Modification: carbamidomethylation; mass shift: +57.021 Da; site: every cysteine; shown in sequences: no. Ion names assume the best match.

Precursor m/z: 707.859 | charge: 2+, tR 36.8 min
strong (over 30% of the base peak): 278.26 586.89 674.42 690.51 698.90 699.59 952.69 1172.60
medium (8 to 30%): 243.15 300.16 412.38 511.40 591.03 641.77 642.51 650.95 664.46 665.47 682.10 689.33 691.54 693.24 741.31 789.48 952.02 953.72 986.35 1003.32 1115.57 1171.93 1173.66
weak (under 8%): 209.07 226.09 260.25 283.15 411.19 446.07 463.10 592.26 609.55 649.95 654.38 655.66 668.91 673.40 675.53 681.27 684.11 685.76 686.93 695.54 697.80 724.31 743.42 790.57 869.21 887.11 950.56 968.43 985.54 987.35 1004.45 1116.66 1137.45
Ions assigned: 226.09 -> b2-NH3; 243.15 -> b2; 260.25 -> y2-H2O; 278.26 -> y2; 283.15 -> b3-NH3; 300.16 -> b3; 412.38 -> y3; 446.07 -> b4-NH3; 463.10 -> b4; 511.40 -> y4; 586.89 -> y9^2+; 650.95 -> y10^2+; 674.42 -> y5; 675.53 -> y5 iso1; 698.90 -> precursor-H2O^2+; 724.31 -> b6-NH3; 741.31 -> b6; 789.48 -> y6; 790.57 -> y6 iso1; 952.69 -> y7; 953.72 -> y7 iso1; 985.54 -> b8-H2O; 986.35 -> b8-NH3; 987.35 -> b8-NH3 iso1; 1003.32 -> b8; 1004.45 -> b8 iso1; 1115.57 -> y8; 1116.66 -> y8 iso1; 1137.45 -> b9; 1172.60 -> y9; 1173.66 -> y9 iso1
Ranking:
#1 NQGYYDYVK(+6.02)PR(+6.02) - 99%
Modifications: a heavy SILAC label on K9 and a heavy SILAC label on R11; Intensity explained: 55%; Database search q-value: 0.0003; Organism: Mus musculus; Precursor neutral mass: 1413.703 Da; Order taken from the database: P10-R11

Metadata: The sample under study is from Mus musculus. Recorded for this sample: strain: TtT/GF; material: cultured cells; silac mix: vehicle (light) and TGFβ (heavy); fraction: fraction 18. The protease used was trypsin. Instrument used: LTQ Orbitrap. MS2 resolution: low (0.5 m/z tolerance).